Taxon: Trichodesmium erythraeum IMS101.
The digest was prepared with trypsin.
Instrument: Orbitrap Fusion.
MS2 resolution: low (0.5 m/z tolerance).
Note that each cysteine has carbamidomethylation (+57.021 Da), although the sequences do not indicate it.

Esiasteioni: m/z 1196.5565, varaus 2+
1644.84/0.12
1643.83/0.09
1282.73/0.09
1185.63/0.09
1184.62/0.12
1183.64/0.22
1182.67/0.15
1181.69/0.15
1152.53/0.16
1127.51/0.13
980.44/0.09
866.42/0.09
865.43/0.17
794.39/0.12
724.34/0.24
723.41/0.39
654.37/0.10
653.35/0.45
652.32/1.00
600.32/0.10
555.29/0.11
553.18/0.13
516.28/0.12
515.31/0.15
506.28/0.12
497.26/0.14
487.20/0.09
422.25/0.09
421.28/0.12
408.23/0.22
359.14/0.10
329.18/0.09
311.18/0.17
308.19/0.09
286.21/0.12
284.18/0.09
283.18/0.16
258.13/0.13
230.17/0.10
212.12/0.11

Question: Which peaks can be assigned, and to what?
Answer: 408.23 y4+; 555.29 y5+; 652.32 y6+; 723.41 y7+; 794.39 y8+; 865.43 y9+; 980.44 y10+; 1127.51 y11+; 230.17 b3+; 329.18 b4+; 515.31 b5+; 212.12 b3-H2O+; 311.18 b4-H2O+; 497.26 b5-H2O+; 487.20 a5+; 653.35 y6+ iso1; 724.34 y7+ iso1; 866.42 y9+ iso1

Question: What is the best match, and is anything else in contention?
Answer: AGTVWVNCYDVFDAAAPFGGFK (very high, 99%)

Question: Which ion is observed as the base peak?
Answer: Ion: y6+. m/z: 652.32. Corresponds to the last 6 residues (PFGGFK), charge 1+.

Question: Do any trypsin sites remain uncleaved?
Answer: It has none.

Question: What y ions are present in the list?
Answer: y4, y5, y6, y7, y8, y9, y10 and y11.